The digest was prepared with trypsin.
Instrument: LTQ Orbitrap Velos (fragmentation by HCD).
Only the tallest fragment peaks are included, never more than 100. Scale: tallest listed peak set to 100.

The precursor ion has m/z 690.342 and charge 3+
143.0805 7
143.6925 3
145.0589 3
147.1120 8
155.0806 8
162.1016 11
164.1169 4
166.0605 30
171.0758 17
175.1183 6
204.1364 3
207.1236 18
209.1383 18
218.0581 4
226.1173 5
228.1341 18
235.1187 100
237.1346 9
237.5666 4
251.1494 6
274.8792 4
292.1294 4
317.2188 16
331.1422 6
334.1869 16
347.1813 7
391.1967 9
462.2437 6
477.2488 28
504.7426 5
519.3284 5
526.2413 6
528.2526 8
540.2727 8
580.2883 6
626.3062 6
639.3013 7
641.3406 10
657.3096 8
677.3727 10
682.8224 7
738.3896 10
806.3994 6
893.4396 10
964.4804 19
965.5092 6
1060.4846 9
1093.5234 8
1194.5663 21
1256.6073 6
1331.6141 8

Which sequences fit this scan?
PHVQYIHTEASESLC(+57.02)GLK (confidence 0.99)

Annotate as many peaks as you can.
y1 (147.1120) | a2 (207.1236) | int(HV-CO) (209.1383) | int(C(+57.02)G) (218.0581) | int(VQ) (228.1341) | b2 (235.1187) | int(HV) (237.1346) | int(IH) (251.1494) | int(QY) (292.1294) | y3 (317.2188) | int(LC(+57.02)G) (331.1422) | b3 (334.1869) | int(VQY) (391.1967) | b4 (462.2437) | y4 (477.2488) | int(HVQY) (528.2526) | b10-NH3 2+ (580.2883) | y12-H2O 2+ (657.3096) | y6 (677.3727) | b6 (738.3896) | y7 (806.3994) | y8 (893.4396) | y9 (964.4804) | y10 (1093.5234) | y11 (1194.5663) | y12 (1331.6141)